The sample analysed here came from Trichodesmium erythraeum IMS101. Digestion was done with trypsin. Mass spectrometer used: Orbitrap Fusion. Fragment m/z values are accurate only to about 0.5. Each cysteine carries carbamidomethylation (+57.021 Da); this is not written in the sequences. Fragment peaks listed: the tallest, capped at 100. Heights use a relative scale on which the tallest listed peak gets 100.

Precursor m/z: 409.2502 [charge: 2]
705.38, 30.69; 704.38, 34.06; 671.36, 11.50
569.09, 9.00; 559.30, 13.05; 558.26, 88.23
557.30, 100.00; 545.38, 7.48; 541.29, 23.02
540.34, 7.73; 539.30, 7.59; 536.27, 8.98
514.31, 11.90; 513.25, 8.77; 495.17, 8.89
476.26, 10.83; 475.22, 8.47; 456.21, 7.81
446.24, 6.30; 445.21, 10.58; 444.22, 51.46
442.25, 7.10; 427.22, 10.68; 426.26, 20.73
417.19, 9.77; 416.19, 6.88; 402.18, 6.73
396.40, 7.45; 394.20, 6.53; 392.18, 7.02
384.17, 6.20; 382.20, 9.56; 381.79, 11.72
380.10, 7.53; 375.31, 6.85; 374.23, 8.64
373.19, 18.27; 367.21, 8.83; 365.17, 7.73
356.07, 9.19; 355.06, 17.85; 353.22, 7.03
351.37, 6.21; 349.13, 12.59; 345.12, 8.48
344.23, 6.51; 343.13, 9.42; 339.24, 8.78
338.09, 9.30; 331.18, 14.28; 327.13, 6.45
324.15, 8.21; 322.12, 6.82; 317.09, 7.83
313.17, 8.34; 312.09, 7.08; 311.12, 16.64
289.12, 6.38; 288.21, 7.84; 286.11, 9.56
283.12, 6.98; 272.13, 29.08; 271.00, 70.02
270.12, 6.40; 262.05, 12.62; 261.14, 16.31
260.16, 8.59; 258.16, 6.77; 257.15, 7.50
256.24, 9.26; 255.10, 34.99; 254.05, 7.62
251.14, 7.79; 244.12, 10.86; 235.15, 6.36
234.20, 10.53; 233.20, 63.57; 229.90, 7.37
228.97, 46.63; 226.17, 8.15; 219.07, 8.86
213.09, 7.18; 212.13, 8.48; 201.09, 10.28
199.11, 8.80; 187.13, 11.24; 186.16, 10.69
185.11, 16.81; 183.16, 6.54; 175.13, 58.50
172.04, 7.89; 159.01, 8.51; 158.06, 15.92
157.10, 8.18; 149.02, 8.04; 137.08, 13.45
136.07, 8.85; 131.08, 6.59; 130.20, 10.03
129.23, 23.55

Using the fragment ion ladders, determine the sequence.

Precursor at m/z 409.2502 and 2+, hence neutral mass 816.486 Da.

y ions in order from the C-terminus, measured from water plus a proton (19.018):
y1 175.13: +156.11 = R
y2 272.13: +97.00 = P
y3 373.19: +101.06 = T
y4 444.22: +71.03 = A
y5 557.30: +113.08 = L/I
y6 704.38: +147.08 = F
Last y ion to whole peptide (MH+): 113.11 = L/I

Series: b; read from: N-terminus; start: a proton (1.007):
b2 261.14: +260.13 = a gap that could be E + M, or F + L/I, or L/I + M(+15.99), or P + Y
b3 374.23: +113.09 = L/I

It matches IFLATPR, which is 816.486 Da by calculation. The ladders do not distinguish L from I.

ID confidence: confident, 99%
Assigned peaks:
y1-H2O	157.10
y1-NH3	158.06
y1	175.13
a2	233.20
y2-NH3	255.10
b2	261.14
y2	272.13
y3	373.19
b3	374.23
y4-H2O	426.26
y4	444.22
y5-H2O	539.30
y5-NH3	540.34
y5	557.30
y6	704.38